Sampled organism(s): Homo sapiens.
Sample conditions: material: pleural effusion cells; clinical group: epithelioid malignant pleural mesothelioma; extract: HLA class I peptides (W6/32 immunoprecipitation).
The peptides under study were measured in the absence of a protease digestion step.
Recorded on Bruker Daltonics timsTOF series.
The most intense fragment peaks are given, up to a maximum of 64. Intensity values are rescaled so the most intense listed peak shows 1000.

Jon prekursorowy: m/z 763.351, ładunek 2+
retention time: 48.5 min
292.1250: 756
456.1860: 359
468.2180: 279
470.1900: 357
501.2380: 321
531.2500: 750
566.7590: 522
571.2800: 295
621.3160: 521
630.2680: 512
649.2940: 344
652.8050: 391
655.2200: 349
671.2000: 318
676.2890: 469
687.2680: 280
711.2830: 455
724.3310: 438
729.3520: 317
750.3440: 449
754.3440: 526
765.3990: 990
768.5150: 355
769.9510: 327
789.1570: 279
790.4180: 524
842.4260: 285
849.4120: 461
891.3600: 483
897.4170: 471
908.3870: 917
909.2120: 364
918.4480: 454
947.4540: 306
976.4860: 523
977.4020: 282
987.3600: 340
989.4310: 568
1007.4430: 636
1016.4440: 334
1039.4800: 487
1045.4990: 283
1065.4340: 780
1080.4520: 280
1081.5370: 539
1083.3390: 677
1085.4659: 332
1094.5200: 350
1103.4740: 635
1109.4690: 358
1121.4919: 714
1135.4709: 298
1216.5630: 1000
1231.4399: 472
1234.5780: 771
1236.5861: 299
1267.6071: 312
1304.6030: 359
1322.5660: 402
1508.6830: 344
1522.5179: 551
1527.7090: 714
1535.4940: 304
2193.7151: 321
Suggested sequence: EEDAGKMFVGGLSW (prob. 99%)
PTMs: none | Chemical formula: C68H100N16O22S | Monoisotopic mass: 1524.6919 Da | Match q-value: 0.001 | Protein: Heterogeneous nuclear ribonucleoprotein A/B (HNRNPAB, Q99729) | Species: Homo sapiens | Observed mass: 1524.687 Da | Order not shown by the fragments: D3-A4, G5-K6, S13-W14
Peak identities: 292.1250 [y2] | 501.2380 [y5-H2O] | 630.2680 [b6] | 652.8050 [b13-NH3^2] | 754.3440 [p-H2O^2] | 765.3990 [y7] | 891.3600 [b8-NH3] | 908.3870 [b8] | 989.4310 [b9-H2O] | 1007.4430 [b9] | 1081.5370 [y10] | 1103.4740 [b11-H2O] | 1121.4919 [b11] | 1216.5630 [b12-H2O] | 1234.5780 [b12] | 1267.6071 [y12] | 1304.6030 [b13-NH3]